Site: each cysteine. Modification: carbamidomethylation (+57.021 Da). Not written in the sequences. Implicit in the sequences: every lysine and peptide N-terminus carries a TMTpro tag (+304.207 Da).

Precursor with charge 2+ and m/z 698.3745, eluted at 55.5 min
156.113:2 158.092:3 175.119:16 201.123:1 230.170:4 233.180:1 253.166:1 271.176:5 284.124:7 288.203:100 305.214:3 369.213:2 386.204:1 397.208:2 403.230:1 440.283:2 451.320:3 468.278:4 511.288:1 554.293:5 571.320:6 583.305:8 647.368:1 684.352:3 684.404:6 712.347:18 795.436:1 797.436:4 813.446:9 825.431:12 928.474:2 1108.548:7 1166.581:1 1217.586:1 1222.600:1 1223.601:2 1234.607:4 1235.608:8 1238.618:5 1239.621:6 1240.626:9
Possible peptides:
* YDEIPADLR	firm, 99%
Calculated monoisotopic mass: 1394.7366 Da | Mass error: -1.6 ppm | Matched intensity: 80% | Backbone bonds with an ion: 7 of 8 | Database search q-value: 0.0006 | Source protein: Elongation factor G, mitochondrial (Gfm1, Q07803) | Position in protein: 236-244 | Species: Rattus norvegicus
Fragment ions: 158.092 [y1-NH3] | 175.119 [y1] | 271.176 [y2-NH3] | 284.124 [internal-PAD] | 288.203 [y2] | 305.214 [intact tag] | 386.204 [y3-NH3] | 397.208 [internal-IPAD] | 403.230 [y3] | 440.283 [a1] | 468.278 [b1] | 554.293 [y5-NH3] | 571.320 [y5] | 583.305 [b2] | 684.352 [a3] | 684.404 [y6] | 712.347 [b3] | 795.436 [y7-H2O] | 797.436 [a4] | 813.446 [y7] | 825.431 [b4] | 928.474 [y8] | 1108.548 [b7]

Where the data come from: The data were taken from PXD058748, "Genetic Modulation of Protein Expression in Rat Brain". The sample was sourced from Rattus norvegicus. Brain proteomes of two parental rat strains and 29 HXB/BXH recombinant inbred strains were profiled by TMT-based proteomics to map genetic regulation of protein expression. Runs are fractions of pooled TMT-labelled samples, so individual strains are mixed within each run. The sample: material: whole brain. The proteins underwent trypsin digestion. The instrument in this experiment was Orbitrap Fusion; ions were fragmented by HCD.